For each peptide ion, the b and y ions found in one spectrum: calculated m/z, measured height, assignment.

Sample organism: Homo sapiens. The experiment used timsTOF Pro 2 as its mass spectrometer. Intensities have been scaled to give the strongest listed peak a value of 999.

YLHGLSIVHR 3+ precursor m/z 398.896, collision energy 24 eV
411.246 [999] (y3);
414.214 [421] (b3);
459.767 [933] (y8(2+));
584.319 [447] (b5);
611.362 [158] (y5);
671.351 [329] (b6);
781.468 [473] (y7)

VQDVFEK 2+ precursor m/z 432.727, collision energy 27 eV
228.134 [110] (b2);
276.155 [70] (y2);
343.161 [217] (b3);
423.224 [263] (y3);
442.230 [87] (b4);
522.292 [117] (y4);
589.298 [95] (b5);
637.319 [999] (y5);
765.378 [699] (y6)

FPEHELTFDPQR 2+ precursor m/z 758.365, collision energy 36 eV
245.128 [999] (b2);
374.171 [639] (b3);
400.230 [893] (y3);
511.230 [879] (b4);
640.273 [706] (b5);
753.357 [573] (b6);
763.373 [573] (y6);
854.404 [693] (b7);
876.457 [146] (y7);
1001.473 [719] (b8);
1005.500 [293] (y8);
1116.500 [946] (b9);
1142.559 [906] (y9);
1271.601 [360] (y10)

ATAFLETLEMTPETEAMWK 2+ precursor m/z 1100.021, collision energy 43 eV
391.198 [870] (b4);
504.282 [516] (b5);
633.324 [644] (b6);
734.372 [419] (b7);
847.456 [677] (b8);
894.403 [193] (y7);
976.499 [161] (b9);
991.455 [596] (y8);
1092.503 [741] (y9);
1107.539 [177] (b10);
1208.587 [419] (b11);
1223.543 [999] (y10);
1352.586 [741] (y11);
1566.718 [354] (y13)

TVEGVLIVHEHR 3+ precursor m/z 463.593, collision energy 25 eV
312.178 [335] (y2);
395.720 [390] (y6(2+));
441.220 [511] (y3);
452.262 [223] (y7(2+));
501.796 [256] (y8(2+));
530.307 [999] (y9(2+));
578.279 [474] (y4);
594.828 [144] (y10(2+));
677.348 [260] (y5);
790.432 [130] (y6);
903.516 [107] (y7);
1002.584 [93] (y8);
1059.606 [274] (y9);
1188.648 [149] (y10)

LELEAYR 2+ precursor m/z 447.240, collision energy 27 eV
243.134 [301] (b2);
338.182 [225] (y2);
409.219 [686] (y3);
538.262 [539] (y4);
651.346 [999] (y5);
780.389 [695] (y6)

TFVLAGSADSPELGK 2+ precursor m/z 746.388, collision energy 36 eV
204.134 [384] (y2);
249.123 [475] (b2);
348.192 [650] (b3);
446.261 [377] (y4);
461.276 [622] (b4);
532.313 [342] (b5);
543.314 [454] (y5);
589.334 [293] (b6);
630.346 [307] (y6);
745.373 [999] (y7);
747.404 [265] (b8);
816.410 [580] (y8);
862.430 [328] (b9);
903.442 [692] (y9);
960.463 [524] (y10);
1031.500 [321] (y11);
1144.584 [489] (y12);
1175.558 [412] (b12);
1243.653 [182] (y13);
1345.663 [391] (b14)

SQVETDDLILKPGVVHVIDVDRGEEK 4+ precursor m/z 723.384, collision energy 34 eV
216.098 [991] (b2);
276.155 [468] (y2);
315.166 [624] (b3);
444.209 [359] (b4);
462.219 [663] (y4);
545.257 [351] (b5);
618.321 [476] (y5);
621.832 [780] (b11(2+));
648.831 [445] (y11(2+));
698.870 [421] (b13(2+));
733.348 [398] (y6);
748.404 [242] (b14(2+));
824.936 [999] (y15(2+));
832.416 [406] (y7);
888.395 [343] (b8);
888.984 [398] (y16(2+));
945.526 [492] (y17(2+));
947.443 [476] (y8);
972.544 [375] (b18(2+));
1001.479 [289] (b9);
1002.068 [78] (y18(2+));
1058.610 [702] (y19(2+));
1060.527 [336] (y9);
1114.563 [445] (b10);
1116.123 [421] (y20(2+));
1159.595 [297] (y10);
1173.637 [445] (y21(2+));
1215.155 [195] (b22(2+));
1224.161 [640] (y22(2+));
1242.658 [359] (b11);
1296.654 [172] (y11);
1648.865 [78] (y15)

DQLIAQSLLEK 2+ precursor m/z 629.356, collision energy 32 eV
244.093 [370] (b2);
357.177 [476] (b3);
389.239 [311] (y3);
470.261 [417] (b4);
502.324 [529] (y4);
541.298 [323] (b5);
589.356 [317] (y5);
717.414 [59] (y6);
756.389 [288] (b7);
788.451 [999] (y7);
901.535 [617] (y8);
1014.619 [494] (y9)

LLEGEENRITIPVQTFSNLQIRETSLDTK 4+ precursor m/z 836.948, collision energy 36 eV
227.175 [354] (b2);
248.160 [322] (y2);
356.218 [264] (b3);
363.187 [317] (y3);
397.201 [248] (y7(2+));
413.239 [301] (b4);
471.238 [296] (b8(2+));
476.271 [148] (y4);
527.780 [291] (b9(2+));
542.282 [53] (b5);
563.304 [322] (y5);
578.304 [999] (b10(2+));
634.846 [333] (b11(2+));
671.325 [233] (b6);
683.372 [581] (b12(2+));
709.386 [116] (y12(2+));
732.906 [629] (b13(2+));
752.902 [497] (y13(2+));
785.368 [264] (b7);
796.936 [164] (b14(2+));
826.436 [507] (y14(2+));
847.460 [312] (b15(2+));
876.960 [719] (y15(2+));
920.994 [328] (b16(2+));
940.989 [856] (y16(2+));
941.469 [428] (b8);
990.523 [380] (y17(2+));
1039.050 [645] (y18(2+));
1054.553 [132] (b9);
1095.592 [513] (y19(2+));
1146.116 [285] (y20(2+));
1155.600 [254] (b10);
1190.638 [190] (y10);
1268.684 [259] (b11)

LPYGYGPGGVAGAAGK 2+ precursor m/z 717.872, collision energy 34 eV
275.171 [533] (y3);
374.207 [306] (b3);
431.229 [392] (b4);
474.267 [159] (y6);
594.292 [355] (b5);
630.357 [460] (y8);
651.314 [484] (b6);
687.378 [447] (y9);
784.431 [999] (y10);
805.388 [141] (b8);
841.453 [153] (y11);
961.478 [153] (b10);
1004.516 [159] (y12);
1061.537 [447] (y13);
1089.536 [245] (b12);
1160.573 [355] (b13);
1224.601 [392] (y14);
1231.611 [288] (b14);
1288.632 [172] (b15)

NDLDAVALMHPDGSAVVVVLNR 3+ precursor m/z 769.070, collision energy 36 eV
230.077 [343] (b2);
343.161 [173] (b3);
402.246 [278] (y3);
458.188 [225] (b4);
501.314 [38] (y4);
529.225 [378] (b5);
600.383 [444] (y5);
613.349 [427] (y12(2+));
628.294 [118] (b6);
681.878 [260] (y13(2+));
699.331 [125] (b7);
699.451 [270] (y6);
718.827 [205] (b14(2+));
747.398 [347] (y14(2+));
754.346 [73] (b15(2+));
798.520 [316] (y7);
803.940 [191] (y15(2+));
812.415 [180] (b8);
839.459 [489] (y16(2+));
853.414 [427] (b17(2+));
888.993 [572] (y17(2+));
924.512 [243] (y18(2+));
956.589 [118] (y9);
982.025 [999] (y19(2+));
1013.610 [326] (y10);
1038.567 [385] (y20(2+));
1080.514 [69] (b10);
1096.081 [90] (y21(2+));
1128.637 [118] (y11);
1225.690 [194] (y12);
1362.749 [222] (y13)

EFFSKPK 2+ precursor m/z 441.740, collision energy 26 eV
244.166 [272] (y2);
277.118 [167] (b2);
372.261 [103] (y3);
459.293 [490] (y4);
606.361 [999] (y5);
639.314 [99] (b5);
736.366 [67] (b6);
753.429 [415] (y6)

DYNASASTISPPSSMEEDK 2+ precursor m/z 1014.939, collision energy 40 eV
391.182 [247] (y3);
464.178 [505] (b4);
520.225 [390] (y4);
551.210 [252] (b5);
622.247 [637] (b6);
651.265 [170] (y5);
709.279 [241] (b7);
738.297 [423] (y6);
810.326 [280] (b8);
825.329 [329] (y7);
922.382 [467] (y8);
923.411 [236] (b9);
1010.443 [599] (b10);
1019.435 [999] (y9);
1106.467 [637] (y10);
1107.495 [181] (b11);
1219.551 [241] (y11);
1320.599 [357] (y12);
1407.631 [121] (y13);
1478.668 [165] (y14);
1565.700 [252] (y15)